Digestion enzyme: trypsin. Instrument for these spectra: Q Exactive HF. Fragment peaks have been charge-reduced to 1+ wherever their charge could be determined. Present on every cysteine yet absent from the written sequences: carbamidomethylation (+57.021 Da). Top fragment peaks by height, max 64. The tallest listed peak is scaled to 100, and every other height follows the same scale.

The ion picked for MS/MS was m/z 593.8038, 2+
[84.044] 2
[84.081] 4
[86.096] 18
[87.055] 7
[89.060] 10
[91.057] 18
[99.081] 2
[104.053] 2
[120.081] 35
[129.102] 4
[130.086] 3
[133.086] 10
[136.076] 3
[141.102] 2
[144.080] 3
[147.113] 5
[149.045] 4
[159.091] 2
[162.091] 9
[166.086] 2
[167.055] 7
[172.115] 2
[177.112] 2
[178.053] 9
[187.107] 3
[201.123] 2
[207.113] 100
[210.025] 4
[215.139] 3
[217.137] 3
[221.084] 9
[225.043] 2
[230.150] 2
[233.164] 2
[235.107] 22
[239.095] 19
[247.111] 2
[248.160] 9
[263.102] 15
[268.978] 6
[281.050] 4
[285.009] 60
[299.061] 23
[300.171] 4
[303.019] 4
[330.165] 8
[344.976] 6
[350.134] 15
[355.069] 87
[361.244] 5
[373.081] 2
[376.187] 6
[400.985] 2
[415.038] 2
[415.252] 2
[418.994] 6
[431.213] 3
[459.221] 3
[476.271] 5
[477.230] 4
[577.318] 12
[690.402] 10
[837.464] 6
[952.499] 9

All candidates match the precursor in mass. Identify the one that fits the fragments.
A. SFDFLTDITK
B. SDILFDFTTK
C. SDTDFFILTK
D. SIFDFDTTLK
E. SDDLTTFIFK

Option A.

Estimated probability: 99%
Assigned peaks:
207.113  a2
120.081  F immonium
235.107  b2
86.096  L/I immonium
350.134  b3
577.318  y5
690.402  y6
952.499  y8
248.160  y2
330.165  int. LTD
837.464  y7
376.187  int. DFL
361.244  y3
476.271  y4
147.113  y1
129.102  y1-18
84.081  K-17 immonium
477.230  int. DFLT
431.213  int. TDIT
130.086  y1-17
230.150  y2-18